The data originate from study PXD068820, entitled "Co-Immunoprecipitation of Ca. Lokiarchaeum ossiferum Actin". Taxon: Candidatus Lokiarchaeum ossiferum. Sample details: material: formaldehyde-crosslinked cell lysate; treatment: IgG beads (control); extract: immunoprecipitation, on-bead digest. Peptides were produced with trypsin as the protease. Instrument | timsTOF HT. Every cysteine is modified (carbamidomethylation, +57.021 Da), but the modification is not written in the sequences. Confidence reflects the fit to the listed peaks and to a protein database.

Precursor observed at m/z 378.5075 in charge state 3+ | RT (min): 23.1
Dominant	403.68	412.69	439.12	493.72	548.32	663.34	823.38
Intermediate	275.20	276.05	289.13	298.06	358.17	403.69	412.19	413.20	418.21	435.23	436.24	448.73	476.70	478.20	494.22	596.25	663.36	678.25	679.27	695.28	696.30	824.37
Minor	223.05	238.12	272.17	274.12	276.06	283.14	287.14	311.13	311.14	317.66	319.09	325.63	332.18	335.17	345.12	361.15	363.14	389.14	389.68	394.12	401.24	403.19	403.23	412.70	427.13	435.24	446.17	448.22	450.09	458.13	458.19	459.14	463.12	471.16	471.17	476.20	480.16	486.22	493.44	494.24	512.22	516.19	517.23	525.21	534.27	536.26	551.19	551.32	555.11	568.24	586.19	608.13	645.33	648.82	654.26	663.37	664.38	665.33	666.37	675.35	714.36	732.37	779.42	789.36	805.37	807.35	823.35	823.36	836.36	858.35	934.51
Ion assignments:
- 435.24: y3
- 548.32: y4
- 663.36: y5
- 332.18: y5^2
- 823.38: y6
- 412.19: y6^2
- 493.72: y7^2
- 311.14: b2
- 471.17: b3
- 586.19: b4
- 494.22: b7^2
- 418.21: y3-NH3
- 645.33: y5-H2O
- 805.37: y6-H2O
- 403.19: y6-H2O^2
- 403.68: y6-NH3^2
- 283.14: a2
Sequence: FYCDICKK
How sure: 0.99
Mods: only the fixed ones
Chemical formula: C50H76N12O14S2
Calculated monoisotopic mass: 1132.5045 Da
Share of listed intensity explained: 35%
Backbone bonds with an ion: 6 of 7
Protein match: Uncharacterized protein (NEF87_003476, A0ABY6HX84)
Measured neutral mass: 1132.501 Da